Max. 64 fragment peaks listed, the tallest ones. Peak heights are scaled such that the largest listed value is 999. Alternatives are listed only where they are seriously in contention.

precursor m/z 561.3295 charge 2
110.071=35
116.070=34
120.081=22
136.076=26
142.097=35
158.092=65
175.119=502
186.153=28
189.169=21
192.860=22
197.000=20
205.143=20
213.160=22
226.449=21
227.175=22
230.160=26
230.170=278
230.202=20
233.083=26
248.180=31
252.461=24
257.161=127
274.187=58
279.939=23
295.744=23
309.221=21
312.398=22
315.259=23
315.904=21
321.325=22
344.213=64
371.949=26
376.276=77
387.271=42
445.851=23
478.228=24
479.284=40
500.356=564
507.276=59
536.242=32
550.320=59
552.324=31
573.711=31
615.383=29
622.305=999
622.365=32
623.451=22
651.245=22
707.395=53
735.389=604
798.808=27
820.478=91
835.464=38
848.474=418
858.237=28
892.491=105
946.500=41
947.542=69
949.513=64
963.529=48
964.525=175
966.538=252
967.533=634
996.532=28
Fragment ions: 175.119 [y(1) +R], 274.187 [y(2) +V], 387.271 [y(3) +L], 500.356 [y(4) +L], 615.383 [y(5) +D], 835.464 [y(7) +GY], 344.213 [b(2) +[TMT6plex]-GG], 507.276 [b(3) +Y], 622.305 [b(4) +D], 735.389 [b(5) +L], 848.474 [b(6) +L], 947.542 [b(7) +V], 158.092 [y(1)-NH3], 257.161 [y(2)-NH3], 479.284 [a(3)], 707.395 [a(5)], 820.478 [a(6)], 552.324 [precursor-H2O^2+], 213.160 [int LV], 227.175 [int LL], 136.076 [imm(Y)], 230.170 [whole tag]
Match: [TMT6plex]-GGYDLLVR (0.99)
Modified residues: a TMT 6/10/11-plex tag on the N-terminus
Molecular formula: C48[13C]4H85N12[15N]O14
Monoisotopic mass: 1120.6443 Da
Precursor error: +0.1 ppm
Backbone bonds with an ion: 7 of 7
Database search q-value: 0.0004
Order not shown by the fragments: none

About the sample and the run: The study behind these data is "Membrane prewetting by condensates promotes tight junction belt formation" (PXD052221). Material from Canis lupus familiaris was analysed. Experimental condition: strain: MDCK-II. The digestion used trypsin. Measured on Orbitrap Fusion Lumos.